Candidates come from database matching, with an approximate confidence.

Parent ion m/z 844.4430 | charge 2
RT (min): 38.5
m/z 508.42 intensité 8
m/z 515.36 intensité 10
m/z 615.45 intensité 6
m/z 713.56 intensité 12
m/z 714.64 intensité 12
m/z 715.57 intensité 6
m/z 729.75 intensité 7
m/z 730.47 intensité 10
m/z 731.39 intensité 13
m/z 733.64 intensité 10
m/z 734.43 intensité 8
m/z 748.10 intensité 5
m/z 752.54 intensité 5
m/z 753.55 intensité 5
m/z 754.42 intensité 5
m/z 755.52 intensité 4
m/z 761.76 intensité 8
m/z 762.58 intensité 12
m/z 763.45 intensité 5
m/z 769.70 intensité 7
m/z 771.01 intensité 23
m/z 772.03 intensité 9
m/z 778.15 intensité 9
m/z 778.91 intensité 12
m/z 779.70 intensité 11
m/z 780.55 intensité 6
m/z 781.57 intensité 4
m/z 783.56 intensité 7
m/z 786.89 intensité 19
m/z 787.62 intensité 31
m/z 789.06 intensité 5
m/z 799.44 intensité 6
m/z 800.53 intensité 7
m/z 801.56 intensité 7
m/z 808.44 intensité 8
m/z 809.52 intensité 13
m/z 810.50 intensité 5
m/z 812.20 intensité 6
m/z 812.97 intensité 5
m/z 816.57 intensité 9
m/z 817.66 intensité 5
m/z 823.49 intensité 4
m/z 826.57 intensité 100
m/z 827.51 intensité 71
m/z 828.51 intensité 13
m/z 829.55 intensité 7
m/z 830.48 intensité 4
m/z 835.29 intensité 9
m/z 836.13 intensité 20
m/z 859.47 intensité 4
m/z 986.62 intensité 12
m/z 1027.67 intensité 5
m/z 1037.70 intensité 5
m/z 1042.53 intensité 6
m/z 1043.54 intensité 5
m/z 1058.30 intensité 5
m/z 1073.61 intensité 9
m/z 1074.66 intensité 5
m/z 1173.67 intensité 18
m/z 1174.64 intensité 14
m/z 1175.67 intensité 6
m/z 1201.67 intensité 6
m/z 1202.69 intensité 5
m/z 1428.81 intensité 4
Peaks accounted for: b5 at 515.36 | y5 at 615.45 | b7 at 730.47 | precursor-H2O++ at 835.29 | b8 at 859.47 | b10 at 1073.61 | b10 isotope at 1074.66 | y10 at 1173.67 | y10 isotope at 1174.64 | b11 at 1201.67 | b11 isotope at 1202.69 | b13 at 1428.81
Top candidate: TTQAISQETLQNLQL
P(correct): 0.90
Modified residues: none | Chemical formula: C71H122N20O27 | Theoretical neutral mass: 1686.8788 Da | Precursor error: -4.4 ppm | Matched intensity: 14% | Cleavages seen: 6 of 14 | Protein match: Transcription factor Sp1 (SP1, P08047) | Organism: Homo sapiens | Observed mass: 1686.871 Da

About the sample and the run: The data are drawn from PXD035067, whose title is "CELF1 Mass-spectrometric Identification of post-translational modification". Species of origin: Homo sapiens. Sample conditions: strain: MCF-10A; material: cells, GFP-CELF1 immunoprecipitate gel band; genotype: overexpression of GFP-tagged wild-type CELF1; extract: chymotrypsin digest. Proteolysis was carried out with chymotrypsin. Spectra from Orbitrap Fusion Lumos, fragmentation method CID. Fragment masses are of low resolution, good to about 0.5 m/z.